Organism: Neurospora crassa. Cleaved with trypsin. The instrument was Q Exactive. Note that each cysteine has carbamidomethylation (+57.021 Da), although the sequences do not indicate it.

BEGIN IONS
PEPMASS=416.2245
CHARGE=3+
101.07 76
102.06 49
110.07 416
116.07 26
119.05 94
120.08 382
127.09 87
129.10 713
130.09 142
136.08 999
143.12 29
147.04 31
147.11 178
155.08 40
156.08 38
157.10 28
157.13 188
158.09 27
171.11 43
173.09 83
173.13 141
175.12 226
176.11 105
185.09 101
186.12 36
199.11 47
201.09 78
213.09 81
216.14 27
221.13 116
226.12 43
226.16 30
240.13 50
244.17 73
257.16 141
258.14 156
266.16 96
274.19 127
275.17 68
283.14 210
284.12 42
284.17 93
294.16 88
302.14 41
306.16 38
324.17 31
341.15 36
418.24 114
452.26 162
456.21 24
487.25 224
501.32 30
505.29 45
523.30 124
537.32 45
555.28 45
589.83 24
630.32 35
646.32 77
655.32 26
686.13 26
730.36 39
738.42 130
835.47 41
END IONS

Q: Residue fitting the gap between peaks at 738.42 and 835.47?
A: The distance between the peaks is 97.05, which fits the residue mass of proline (P), 97.05.

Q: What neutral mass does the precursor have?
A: 1245.652 Da, found by subtracting 1.00728 from the m/z and multiplying the difference by 3.

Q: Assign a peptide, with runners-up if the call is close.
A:
#1 YFTPSKAPAHK	0.99

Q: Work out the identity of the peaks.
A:
immonium Y 136.08
y1-H2O 129.10
immonium H 110.07
immonium F 120.08
a2 283.14
y1 147.11
y4 452.26
y1-NH3 130.09
y7 738.42
y5 523.30
y8^2 418.24
int(PS) 185.09
y2-H2O 266.16
y2 284.17
int(APA) 240.13
int(TP) 199.11
int(TP-CO) 171.11
y8 835.47
int(PAH) 306.16
int(PS-CO) 157.10
int(SK) 216.14

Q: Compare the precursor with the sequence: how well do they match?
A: The error is +0.9 ppm relative to the theoretical m/z of 416.2241.